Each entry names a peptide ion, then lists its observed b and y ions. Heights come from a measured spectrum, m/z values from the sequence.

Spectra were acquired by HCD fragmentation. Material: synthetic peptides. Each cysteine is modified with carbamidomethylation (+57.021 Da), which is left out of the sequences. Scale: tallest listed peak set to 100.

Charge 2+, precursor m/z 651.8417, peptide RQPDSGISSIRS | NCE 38
262.151 -- 10 y2+
285.167 -- 38 b2+
375.235 -- 7 y3+
377.696 -- 7 b7++
421.212 -- 7 b8++
462.267 -- 7 y4+
497.247 -- 100 b4+
509.762 -- 3 y10++
549.299 -- 14 y5+
584.279 -- 3 b5+
599.320 -- 45 b11++
641.300 -- 38 b6+
719.405 -- 34 y7+
754.384 -- 24 b7+
806.437 -- 100 y8+
841.416 -- 17 b8+
921.464 -- 10 y9+
928.448 -- 34 b9+
1018.516 -- 79 y10+
1041.532 -- 14 b10+
1146.575 -- 21 y11+

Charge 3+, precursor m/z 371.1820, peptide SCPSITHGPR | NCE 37
175.119 -- 80 y1+
233.630 -- 28 y4++
248.070 -- 20 b2+
272.172 -- 24 y2+
284.154 -- 24 y5++
329.193 -- 84 y3+
384.212 -- 7 y7++
466.252 -- 65 y4+
567.300 -- 97 y5+
680.384 -- 46 y6+
767.416 -- 100 y7+

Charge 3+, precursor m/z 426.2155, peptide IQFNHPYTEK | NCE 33
147.113 -- 47 y1+
242.150 -- 13 b2+
276.155 -- 11 y2+
319.163 -- 8 y5++
377.203 -- 38 y3+
387.693 -- 14 y6++
444.714 -- 7 y7++
518.248 -- 10 y8++
540.266 -- 24 y4+
582.278 -- 3 y9++
637.319 -- 100 y5+
774.378 -- 12 y6+
888.421 -- 11 y7+

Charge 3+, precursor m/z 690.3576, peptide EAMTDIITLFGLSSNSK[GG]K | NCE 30
147.113 -- 9 y1+
201.087 -- 24 b2+
382.698 -- 5 y6++
389.251 -- 5 y2+
439.241 -- 5 y7++
467.751 -- 7 y8++
476.283 -- 13 y3+
541.285 -- 19 y9++
548.202 -- 4 b5+
590.326 -- 16 y4+
597.828 -- 10 y10++
648.351 -- 17 y11++
661.286 -- 6 b6+
677.358 -- 36 y5+
704.893 -- 21 y12++
761.435 -- 15 y13++
764.390 -- 91 y6+
774.370 -- 5 b7+
818.949 -- 15 y14++
869.473 -- 18 y15++
875.418 -- 7 b8+
877.474 -- 26 y7+
934.495 -- 100 y8+
988.502 -- 4 b9+
1081.564 -- 71 y9+
1194.648 -- 15 y10+
1295.695 -- 22 y11+
1408.779 -- 4 y12+

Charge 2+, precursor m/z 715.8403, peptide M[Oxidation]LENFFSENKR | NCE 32
175.119 -- 32 y1+
261.127 -- 64 b2+
303.214 -- 7 y2+
390.169 -- 49 b3+
390.704 -- 3 y6++
417.257 -- 18 y3+
464.238 -- 4 y7++
504.212 -- 12 b4+
521.259 -- 11 y8++
546.299 -- 15 y4+
585.781 -- 19 y9++
633.331 -- 70 y5+
642.323 -- 9 y10++
651.281 -- 16 b5+
780.400 -- 100 y6+
798.349 -- 2 b6+
927.468 -- 55 y7+
1041.511 -- 88 y8+
1170.554 -- 78 y9+
1283.638 -- 10 y10+

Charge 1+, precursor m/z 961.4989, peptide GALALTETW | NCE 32
129.066 -- 1 b2+
205.097 -- 15 y1+
242.150 -- 80 b3+
306.145 -- 38 y2+
313.187 -- 100 b4+
426.271 -- 15 b5+
435.187 -- 2 y3+
527.319 -- 13 b6+
536.235 -- 3 y4+
649.319 -- 2 y5+
656.361 -- 4 b7+
757.409 -- 3 b8+

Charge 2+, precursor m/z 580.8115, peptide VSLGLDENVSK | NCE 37
147.113 -- 8 y1+
187.108 -- 43 b2+
234.145 -- 33 y2+
333.213 -- 16 y3+
357.213 -- 5 b4+
402.709 -- 1 y7++
447.256 -- 25 y4+
487.761 -- 1 y9++
576.299 -- 29 y5+
691.326 -- 46 y6+
804.410 -- 20 y7+
828.410 -- 4 b8+
861.431 -- 100 y8+
974.515 -- 21 y9+
1061.547 -- 21 y10+

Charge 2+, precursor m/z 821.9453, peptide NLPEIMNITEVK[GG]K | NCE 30
147.113 -- 3 y1+
228.134 -- 9 b2+
325.187 -- 2 b3+
389.251 -- 4 y2+
454.230 -- 2 b4+
488.319 -- 3 y3+
567.314 -- 3 b5+
698.354 -- 7 b6+
708.382 -- 100 y11++
718.409 -- 13 y5+
764.924 -- 3 y12++
831.493 -- 5 y6+
945.536 -- 12 y7+
1076.577 -- 17 y8+
1189.661 -- 9 y9+
1318.703 -- 3 y10+
1415.756 -- 25 y11+

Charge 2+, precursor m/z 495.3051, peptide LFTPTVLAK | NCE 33
147.113 -- 25 y1+
218.150 -- 16 y2+
261.160 -- 61 b2+
314.705 -- 26 y6++
331.234 -- 30 y3+
362.207 -- 11 b3+
365.229 -- 9 y7++
531.350 -- 18 y5+
628.403 -- 100 y6+
659.376 -- 3 b6+
729.451 -- 100 y7+
876.519 -- 25 y8+

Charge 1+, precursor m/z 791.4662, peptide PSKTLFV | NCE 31
185.092 -- 20 b2+
265.155 -- 14 y2+
313.187 -- 100 b3+
414.235 -- 76 b4+
527.319 -- 68 b5+
607.381 -- 16 y5+
674.387 -- 64 b6+
694.413 -- 8 y6+

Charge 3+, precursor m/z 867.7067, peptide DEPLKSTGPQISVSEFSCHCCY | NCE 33
182.081 -- 22 y1+
245.077 -- 100 b2+
342.130 -- 26 b3+
455.214 -- 11 b4+
463.235 -- 4 b9++
502.142 -- 21 y3+
517.170 -- 10 y7++
527.264 -- 16 b10++
583.806 -- 10 b11++
627.322 -- 8 b12++
639.201 -- 59 y4+
670.341 -- 10 b6+
771.388 -- 10 b7+
799.232 -- 26 y5+
828.410 -- 22 b8+
886.264 -- 42 y6+
1033.333 -- 33 y7+
1053.521 -- 31 b10+
1162.375 -- 9 y8+
1166.605 -- 6 b11+
1249.407 -- 42 y9+
1348.475 -- 5 y10+
1435.508 -- 7 y11+

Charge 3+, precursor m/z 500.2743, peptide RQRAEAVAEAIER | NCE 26
175.119 -- 52 y1+
221.138 -- 10 b3++
304.162 -- 7 y2+
321.178 -- 39 b5++
356.696 -- 12 b6++
406.230 -- 6 b7++
417.246 -- 7 y3+
441.749 -- 8 b8++
488.283 -- 35 y4+
506.270 -- 48 b9++
541.789 -- 39 b10++
598.331 -- 36 b11++
617.325 -- 17 y5+
662.852 -- 100 b12++
688.362 -- 33 y6+
787.431 -- 12 y7+
858.468 -- 16 y8+